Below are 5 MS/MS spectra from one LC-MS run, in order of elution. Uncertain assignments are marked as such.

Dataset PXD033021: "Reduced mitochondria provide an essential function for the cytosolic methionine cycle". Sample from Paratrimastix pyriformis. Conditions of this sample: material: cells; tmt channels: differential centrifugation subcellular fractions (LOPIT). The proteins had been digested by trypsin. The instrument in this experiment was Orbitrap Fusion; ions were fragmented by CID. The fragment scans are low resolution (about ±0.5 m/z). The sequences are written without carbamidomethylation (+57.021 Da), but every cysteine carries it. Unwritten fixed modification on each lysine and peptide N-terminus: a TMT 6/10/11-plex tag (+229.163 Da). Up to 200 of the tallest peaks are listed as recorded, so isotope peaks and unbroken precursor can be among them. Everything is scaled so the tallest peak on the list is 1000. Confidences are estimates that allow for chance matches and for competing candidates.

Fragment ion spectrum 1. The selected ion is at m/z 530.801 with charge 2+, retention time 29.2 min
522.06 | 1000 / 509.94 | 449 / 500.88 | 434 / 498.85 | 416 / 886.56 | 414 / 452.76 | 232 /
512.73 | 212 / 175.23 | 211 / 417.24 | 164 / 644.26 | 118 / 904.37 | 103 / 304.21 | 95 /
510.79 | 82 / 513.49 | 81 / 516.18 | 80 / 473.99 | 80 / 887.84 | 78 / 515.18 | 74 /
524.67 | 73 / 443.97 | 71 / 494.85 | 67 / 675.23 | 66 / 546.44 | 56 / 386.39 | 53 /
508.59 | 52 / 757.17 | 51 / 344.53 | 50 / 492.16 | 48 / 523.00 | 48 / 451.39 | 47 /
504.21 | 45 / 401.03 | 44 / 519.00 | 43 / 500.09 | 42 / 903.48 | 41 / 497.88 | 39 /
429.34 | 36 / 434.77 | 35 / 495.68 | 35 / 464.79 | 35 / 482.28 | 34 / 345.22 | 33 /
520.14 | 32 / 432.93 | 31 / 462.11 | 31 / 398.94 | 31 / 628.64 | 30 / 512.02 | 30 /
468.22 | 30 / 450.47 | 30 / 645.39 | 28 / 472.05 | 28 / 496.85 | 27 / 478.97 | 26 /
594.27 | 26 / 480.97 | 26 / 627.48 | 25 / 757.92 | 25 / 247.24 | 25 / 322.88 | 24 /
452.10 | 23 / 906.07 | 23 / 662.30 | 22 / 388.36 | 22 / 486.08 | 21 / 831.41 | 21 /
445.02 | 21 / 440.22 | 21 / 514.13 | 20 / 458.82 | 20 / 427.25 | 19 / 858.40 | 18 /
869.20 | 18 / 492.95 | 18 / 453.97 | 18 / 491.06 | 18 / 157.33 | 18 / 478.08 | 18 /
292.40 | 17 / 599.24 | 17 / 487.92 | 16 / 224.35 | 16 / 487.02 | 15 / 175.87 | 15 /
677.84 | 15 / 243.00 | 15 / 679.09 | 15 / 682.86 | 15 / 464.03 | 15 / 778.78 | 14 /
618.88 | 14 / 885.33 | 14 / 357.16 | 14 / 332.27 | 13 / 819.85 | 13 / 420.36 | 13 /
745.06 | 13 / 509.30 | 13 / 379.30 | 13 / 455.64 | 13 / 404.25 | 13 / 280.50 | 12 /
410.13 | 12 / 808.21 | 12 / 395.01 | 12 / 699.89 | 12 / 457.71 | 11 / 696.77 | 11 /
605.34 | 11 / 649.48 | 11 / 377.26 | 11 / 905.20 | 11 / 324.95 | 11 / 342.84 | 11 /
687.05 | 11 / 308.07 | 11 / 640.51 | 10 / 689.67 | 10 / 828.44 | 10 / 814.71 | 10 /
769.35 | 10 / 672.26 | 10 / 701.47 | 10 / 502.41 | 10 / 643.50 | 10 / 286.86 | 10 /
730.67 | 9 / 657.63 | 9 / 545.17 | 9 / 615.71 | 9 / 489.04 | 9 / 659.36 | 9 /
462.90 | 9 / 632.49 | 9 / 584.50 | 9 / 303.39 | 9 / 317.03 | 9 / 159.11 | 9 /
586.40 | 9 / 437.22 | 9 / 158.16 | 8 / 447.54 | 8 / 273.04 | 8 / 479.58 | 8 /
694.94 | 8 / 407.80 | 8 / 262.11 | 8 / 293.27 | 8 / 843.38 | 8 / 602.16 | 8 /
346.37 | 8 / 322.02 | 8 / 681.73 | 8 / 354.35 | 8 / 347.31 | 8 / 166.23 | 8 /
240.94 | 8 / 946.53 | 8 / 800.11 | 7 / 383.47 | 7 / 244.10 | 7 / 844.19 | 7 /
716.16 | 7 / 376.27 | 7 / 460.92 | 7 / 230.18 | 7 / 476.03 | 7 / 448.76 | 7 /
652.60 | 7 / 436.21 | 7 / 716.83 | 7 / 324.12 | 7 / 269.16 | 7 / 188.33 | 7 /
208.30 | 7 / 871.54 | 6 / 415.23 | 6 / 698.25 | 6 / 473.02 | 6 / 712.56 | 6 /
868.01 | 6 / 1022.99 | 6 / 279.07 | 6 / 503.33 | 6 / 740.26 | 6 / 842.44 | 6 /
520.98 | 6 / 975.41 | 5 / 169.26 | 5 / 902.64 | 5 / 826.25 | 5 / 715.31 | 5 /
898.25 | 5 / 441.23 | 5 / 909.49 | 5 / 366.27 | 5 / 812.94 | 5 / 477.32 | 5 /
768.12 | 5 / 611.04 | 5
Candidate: no peptide assigned
Neutral mass: 1059.587 Da

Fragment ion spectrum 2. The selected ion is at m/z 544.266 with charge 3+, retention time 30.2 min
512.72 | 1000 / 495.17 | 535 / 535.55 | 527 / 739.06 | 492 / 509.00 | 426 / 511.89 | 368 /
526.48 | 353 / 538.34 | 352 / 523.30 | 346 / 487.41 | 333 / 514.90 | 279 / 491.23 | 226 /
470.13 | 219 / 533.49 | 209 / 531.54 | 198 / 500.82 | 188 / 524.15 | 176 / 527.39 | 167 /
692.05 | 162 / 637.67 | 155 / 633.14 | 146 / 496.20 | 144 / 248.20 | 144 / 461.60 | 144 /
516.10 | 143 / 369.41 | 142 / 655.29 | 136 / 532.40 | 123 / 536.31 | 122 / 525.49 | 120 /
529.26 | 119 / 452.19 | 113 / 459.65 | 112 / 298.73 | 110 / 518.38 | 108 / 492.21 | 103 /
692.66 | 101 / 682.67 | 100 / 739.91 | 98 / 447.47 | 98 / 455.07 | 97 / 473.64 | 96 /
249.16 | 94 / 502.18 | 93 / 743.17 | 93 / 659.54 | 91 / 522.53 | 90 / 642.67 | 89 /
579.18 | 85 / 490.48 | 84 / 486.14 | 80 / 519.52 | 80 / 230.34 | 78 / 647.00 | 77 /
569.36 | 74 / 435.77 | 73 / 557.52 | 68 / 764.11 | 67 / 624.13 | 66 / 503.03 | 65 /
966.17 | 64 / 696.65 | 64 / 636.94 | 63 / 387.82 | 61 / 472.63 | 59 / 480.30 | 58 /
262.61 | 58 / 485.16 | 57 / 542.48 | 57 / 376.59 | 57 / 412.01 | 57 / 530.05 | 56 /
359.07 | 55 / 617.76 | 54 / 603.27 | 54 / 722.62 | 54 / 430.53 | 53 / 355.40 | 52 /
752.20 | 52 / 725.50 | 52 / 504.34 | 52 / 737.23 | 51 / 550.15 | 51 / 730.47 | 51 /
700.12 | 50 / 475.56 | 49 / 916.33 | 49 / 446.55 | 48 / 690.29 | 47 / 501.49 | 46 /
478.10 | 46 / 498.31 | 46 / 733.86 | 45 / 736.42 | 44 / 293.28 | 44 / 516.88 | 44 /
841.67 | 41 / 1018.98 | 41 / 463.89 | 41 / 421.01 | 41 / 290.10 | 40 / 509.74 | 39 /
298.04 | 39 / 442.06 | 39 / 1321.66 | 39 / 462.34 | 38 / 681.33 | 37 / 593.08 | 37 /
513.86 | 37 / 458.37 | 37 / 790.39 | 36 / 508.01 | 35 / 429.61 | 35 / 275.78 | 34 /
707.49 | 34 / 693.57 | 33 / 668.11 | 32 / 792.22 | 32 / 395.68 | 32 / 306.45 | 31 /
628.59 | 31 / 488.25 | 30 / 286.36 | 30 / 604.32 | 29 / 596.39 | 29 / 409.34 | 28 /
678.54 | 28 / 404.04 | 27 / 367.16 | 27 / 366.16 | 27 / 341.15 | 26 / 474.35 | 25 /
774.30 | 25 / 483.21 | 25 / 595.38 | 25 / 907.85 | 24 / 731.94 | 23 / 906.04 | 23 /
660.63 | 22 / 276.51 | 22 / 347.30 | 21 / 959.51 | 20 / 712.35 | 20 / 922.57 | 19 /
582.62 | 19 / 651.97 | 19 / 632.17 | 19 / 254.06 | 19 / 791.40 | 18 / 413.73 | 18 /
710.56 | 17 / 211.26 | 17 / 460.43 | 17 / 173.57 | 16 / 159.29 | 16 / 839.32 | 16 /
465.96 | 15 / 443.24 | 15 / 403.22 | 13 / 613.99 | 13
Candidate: no confident match
Neutral mass: 1629.776 Da

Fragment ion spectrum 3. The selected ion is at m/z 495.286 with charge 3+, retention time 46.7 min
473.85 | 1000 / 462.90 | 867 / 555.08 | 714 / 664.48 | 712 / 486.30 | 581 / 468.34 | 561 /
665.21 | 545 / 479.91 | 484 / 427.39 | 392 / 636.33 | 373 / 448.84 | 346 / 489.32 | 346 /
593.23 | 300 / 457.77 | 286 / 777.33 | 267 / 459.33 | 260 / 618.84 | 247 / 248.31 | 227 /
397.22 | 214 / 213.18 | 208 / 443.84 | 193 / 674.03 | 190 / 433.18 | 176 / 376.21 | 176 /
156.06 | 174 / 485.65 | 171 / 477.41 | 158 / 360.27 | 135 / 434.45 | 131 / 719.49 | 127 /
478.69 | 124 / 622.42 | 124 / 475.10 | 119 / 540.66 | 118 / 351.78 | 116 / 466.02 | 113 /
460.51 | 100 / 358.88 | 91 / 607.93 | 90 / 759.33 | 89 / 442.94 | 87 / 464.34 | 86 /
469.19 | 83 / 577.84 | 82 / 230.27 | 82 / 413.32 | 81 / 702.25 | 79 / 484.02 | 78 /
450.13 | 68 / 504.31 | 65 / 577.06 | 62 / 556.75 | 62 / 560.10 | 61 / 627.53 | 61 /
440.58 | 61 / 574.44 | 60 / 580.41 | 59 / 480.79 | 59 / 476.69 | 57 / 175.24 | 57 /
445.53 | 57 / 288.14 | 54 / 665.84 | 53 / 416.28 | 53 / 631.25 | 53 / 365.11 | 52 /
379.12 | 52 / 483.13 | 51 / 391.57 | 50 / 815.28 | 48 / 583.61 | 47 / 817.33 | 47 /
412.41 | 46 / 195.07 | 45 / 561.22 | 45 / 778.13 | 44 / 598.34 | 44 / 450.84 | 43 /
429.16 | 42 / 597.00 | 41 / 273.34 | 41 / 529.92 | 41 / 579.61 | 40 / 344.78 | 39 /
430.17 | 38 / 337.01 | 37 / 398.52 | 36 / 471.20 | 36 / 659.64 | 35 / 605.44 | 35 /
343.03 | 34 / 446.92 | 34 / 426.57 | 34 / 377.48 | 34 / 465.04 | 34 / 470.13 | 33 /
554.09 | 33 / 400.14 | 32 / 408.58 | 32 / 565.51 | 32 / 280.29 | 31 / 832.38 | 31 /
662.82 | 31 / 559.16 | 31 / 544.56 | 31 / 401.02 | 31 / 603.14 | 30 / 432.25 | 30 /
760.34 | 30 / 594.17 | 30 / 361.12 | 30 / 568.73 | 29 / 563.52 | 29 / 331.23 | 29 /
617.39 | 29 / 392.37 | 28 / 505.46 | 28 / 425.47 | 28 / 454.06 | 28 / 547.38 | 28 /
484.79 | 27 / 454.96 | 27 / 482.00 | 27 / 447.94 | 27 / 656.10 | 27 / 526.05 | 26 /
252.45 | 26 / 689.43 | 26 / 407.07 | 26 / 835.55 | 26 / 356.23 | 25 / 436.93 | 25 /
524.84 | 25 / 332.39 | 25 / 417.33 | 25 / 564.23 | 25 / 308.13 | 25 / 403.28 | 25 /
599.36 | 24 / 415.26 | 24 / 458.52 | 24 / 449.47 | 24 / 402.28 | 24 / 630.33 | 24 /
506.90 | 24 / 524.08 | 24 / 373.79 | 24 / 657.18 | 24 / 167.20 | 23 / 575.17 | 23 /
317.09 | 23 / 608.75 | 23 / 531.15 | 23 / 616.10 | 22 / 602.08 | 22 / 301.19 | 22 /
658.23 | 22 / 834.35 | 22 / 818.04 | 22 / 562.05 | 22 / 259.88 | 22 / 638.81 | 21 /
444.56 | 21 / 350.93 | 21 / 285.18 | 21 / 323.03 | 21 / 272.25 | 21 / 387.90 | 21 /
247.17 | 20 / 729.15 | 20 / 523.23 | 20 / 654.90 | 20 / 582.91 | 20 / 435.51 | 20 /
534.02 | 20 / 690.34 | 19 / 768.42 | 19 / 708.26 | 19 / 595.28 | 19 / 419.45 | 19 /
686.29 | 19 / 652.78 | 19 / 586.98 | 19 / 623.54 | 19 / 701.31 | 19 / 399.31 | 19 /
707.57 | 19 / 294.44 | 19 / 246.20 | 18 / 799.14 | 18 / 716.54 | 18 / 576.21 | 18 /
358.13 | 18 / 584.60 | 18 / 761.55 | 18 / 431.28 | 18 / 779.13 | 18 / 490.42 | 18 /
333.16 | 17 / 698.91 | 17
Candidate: not identified
Neutral mass: 1482.836 Da

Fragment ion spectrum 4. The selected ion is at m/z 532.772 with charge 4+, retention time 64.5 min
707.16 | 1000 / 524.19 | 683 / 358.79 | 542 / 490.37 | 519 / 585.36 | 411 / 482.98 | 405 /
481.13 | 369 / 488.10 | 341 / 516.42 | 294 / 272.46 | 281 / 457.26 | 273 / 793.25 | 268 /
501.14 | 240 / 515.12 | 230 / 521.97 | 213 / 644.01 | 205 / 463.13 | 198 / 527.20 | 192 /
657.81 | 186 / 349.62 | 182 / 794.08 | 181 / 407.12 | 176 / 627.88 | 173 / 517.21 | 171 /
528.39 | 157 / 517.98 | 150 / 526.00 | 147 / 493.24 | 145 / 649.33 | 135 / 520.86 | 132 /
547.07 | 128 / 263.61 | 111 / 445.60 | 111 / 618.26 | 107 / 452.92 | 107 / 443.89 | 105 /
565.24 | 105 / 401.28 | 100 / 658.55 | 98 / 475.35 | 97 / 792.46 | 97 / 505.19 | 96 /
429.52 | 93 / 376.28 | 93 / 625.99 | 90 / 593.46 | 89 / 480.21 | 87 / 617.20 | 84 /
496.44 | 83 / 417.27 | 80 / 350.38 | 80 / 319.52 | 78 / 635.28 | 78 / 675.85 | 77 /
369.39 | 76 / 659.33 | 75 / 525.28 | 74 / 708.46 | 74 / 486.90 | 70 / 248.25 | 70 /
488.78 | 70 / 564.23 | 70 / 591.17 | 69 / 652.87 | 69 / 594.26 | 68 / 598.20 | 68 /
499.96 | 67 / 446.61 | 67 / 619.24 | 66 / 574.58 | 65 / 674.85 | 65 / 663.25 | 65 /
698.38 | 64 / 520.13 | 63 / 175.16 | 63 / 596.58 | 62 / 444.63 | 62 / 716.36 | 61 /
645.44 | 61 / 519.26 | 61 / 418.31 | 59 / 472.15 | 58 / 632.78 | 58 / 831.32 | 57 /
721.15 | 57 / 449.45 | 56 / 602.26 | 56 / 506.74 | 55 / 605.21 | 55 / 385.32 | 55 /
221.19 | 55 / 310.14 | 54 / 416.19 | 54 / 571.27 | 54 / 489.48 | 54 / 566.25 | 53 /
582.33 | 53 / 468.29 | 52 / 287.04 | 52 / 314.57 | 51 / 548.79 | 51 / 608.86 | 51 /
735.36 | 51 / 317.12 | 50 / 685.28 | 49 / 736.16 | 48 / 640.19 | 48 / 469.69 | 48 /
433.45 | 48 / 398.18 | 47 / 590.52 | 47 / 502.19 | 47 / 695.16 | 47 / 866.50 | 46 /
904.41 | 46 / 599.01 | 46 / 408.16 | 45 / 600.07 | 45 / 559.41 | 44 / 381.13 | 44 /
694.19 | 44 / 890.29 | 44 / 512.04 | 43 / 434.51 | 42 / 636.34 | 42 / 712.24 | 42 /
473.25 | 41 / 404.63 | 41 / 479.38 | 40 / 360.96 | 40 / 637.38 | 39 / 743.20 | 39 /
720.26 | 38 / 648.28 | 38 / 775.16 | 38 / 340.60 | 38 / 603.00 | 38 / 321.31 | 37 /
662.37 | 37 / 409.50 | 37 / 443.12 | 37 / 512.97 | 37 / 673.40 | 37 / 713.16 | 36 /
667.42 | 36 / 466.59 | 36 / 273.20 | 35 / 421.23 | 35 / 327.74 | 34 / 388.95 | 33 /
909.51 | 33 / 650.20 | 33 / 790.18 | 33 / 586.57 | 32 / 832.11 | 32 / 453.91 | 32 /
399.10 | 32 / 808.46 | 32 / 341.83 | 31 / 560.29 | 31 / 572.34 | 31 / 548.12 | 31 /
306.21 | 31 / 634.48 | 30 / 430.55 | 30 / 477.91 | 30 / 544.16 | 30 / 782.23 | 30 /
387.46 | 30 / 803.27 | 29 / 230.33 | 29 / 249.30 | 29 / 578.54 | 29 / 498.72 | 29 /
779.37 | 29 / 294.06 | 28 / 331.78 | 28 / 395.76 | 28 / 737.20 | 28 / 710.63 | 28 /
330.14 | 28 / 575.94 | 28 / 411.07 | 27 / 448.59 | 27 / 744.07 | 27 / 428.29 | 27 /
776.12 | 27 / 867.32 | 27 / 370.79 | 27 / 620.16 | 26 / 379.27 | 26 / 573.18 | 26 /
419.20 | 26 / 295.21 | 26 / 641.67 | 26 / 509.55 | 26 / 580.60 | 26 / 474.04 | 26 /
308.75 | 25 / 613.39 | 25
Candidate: ELREEVALQDGDHTMR
P(correct): 95%
Chemical formula: C85[13C]4H147N26[15N]O31S
Protein match: ODAD1 central coiled coil region domain-containing protein (PAPYR_2210, A0ABQ8UTX8)
Protein's organism: Paratrimastix pyriformis
Neutral mass: 2127.059 Da
Ions assigned: 175.16 = y1+; 407.12 = y3+; 408.16 = y3+ iso1; 443.89 = b5++; 480.21 = y8++; 493.24 = b6++; 501.14 = y13+++; 527.20 = y4-NH3+; 585.36 = b8++; 649.33 = b9++; 707.16 = b10++; 716.36 = y6+; 793.25 = b12++

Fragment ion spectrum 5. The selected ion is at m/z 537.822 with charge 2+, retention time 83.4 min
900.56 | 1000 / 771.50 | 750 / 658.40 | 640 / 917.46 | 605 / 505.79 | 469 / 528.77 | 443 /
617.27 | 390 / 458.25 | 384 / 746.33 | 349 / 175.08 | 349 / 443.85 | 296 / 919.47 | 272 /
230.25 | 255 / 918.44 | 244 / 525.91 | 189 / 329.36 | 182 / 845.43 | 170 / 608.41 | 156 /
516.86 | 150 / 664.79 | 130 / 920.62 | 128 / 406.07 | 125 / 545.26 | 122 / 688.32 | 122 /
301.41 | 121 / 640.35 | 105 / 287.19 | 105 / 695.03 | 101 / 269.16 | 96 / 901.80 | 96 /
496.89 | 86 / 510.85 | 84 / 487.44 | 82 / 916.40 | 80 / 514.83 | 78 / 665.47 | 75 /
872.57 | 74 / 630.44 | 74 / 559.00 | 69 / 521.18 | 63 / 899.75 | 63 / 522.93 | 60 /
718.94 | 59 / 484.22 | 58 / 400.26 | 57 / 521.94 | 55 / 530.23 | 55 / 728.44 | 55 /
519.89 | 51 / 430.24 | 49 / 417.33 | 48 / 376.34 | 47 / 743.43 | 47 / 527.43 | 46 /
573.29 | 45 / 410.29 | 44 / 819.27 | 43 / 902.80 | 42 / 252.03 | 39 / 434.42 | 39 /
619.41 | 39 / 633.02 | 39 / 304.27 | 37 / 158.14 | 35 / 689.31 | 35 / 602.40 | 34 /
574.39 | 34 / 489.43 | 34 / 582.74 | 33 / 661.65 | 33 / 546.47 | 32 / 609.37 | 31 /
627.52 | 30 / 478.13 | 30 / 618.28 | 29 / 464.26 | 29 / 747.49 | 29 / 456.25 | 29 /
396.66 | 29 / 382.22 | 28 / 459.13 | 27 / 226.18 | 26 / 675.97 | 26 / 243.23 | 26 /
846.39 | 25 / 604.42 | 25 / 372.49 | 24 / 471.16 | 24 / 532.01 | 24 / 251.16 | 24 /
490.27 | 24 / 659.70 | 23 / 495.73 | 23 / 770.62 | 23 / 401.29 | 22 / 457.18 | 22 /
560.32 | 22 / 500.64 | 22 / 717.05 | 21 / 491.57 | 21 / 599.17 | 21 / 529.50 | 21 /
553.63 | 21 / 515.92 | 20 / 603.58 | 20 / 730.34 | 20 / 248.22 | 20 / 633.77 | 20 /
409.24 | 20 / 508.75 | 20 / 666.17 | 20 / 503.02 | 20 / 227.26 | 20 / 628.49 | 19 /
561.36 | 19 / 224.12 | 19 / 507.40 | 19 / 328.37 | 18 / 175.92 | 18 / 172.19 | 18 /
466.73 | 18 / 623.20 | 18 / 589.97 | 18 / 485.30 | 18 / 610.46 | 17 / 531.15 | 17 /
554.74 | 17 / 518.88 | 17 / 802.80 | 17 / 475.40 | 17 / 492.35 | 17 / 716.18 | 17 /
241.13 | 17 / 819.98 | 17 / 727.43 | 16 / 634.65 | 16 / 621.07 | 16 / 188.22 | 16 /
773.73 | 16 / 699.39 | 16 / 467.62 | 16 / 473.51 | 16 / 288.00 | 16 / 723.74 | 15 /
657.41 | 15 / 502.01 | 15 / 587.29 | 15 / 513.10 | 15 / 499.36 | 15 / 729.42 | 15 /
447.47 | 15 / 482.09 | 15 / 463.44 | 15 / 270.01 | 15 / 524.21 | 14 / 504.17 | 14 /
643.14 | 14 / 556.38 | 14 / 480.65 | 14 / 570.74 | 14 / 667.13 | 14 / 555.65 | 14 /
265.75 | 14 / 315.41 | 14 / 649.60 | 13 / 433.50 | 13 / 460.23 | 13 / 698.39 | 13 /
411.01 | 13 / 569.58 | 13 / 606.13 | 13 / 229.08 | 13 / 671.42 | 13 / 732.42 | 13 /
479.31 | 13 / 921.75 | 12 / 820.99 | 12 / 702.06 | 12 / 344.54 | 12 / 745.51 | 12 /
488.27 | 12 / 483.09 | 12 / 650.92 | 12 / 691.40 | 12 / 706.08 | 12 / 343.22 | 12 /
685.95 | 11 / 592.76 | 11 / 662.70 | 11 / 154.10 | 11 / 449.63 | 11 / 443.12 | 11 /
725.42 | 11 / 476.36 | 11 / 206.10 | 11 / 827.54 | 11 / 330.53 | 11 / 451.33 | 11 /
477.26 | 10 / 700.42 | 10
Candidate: VEVTLER
P(correct): 50%
Next best: something unlisted 50%
Neutral mass: 1073.629 Da
Ions assigned: 175.08 = y1+; 287.19 = y2-NH3+; 329.36 = b1+; 417.33 = y3+; 430.24 = a2+; 458.25 = b2+; 459.13 = b2+ iso1; 528.77 = precursor-H2O++; 617.27 = y5+; 618.28 = y5+ iso1; 640.35 = b4-H2O+; 658.40 = b4+; 746.33 = y6+; 747.49 = y6+ iso1; 771.50 = b5+; 900.56 = b6+